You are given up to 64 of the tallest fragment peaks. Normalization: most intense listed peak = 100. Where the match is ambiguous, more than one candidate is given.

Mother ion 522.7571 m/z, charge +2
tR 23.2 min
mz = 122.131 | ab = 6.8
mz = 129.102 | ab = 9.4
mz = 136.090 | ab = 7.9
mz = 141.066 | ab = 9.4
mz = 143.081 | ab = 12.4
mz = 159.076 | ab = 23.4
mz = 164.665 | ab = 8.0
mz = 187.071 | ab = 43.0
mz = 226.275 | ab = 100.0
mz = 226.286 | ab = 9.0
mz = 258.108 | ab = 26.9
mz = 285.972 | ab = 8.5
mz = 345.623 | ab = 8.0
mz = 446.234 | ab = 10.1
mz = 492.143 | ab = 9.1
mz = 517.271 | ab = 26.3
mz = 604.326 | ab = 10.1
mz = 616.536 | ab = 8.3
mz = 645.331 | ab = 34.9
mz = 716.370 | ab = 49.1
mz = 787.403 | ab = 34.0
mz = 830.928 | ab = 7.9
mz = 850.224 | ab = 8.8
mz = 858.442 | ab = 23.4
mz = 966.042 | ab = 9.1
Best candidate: GEAAAQAEAAR 0.99
Modifications: none; Share of listed intensity explained: 56%; Backbone bonds with an ion: 6 of 10; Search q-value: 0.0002; From protein: Uncharacterized protein (CHLRE_18g749797v5, A0A2K3CNK3); Species: Chlamydomonas reinhardtii; Order not fixed by the main ion series: G1-E2, E8-R11
Fragment assignments: 716.37 = y7, 187.07 = b2, 645.33 = y6, 787.40 = y8, 258.11 = b3, 517.27 = y5, 159.08 = a2, 858.44 = y9, 143.08 = int(AA), 446.23 = y4

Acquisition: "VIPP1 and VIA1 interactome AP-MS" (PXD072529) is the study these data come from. Organisms in this study: Synechocystis sp. PCC 6803 and Chlamydomonas reinhardtii. Sample details: extract: co-immunoprecipitation eluate, in-gel trypsin digest. enzyme=trypsin. Note that fragmentation was by HCD.